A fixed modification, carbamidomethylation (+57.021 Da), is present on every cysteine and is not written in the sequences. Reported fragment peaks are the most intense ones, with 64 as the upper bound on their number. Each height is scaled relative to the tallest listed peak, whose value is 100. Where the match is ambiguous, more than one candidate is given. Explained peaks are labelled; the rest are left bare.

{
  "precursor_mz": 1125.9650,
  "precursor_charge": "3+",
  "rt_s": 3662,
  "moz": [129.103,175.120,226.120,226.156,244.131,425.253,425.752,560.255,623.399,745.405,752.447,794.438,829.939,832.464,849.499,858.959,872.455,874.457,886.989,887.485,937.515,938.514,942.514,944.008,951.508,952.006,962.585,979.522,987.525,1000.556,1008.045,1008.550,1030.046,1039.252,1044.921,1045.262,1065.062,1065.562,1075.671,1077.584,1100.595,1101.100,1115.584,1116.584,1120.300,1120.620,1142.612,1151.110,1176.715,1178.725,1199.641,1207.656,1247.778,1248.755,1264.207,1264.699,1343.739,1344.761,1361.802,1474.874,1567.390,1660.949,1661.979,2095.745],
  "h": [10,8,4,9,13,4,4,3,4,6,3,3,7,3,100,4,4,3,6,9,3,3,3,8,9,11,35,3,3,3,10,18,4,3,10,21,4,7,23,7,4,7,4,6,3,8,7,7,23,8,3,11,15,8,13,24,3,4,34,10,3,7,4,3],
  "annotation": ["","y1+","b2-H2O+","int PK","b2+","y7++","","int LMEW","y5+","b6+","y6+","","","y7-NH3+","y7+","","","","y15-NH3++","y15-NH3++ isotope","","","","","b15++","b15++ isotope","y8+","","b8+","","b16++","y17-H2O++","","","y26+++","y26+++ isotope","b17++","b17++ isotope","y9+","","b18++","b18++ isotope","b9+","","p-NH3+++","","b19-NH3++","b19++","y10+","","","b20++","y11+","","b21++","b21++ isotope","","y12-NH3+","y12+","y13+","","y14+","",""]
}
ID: KDPKFEELQKVLMEWINATLLPEHIVVR, very high
Precursor mass error: +9.1 ppm
Species: Homo sapiens

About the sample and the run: Sample source (organism): Homo sapiens. The protein sample was treated with trypsin for digestion. MS/MS fragmentation: HCD.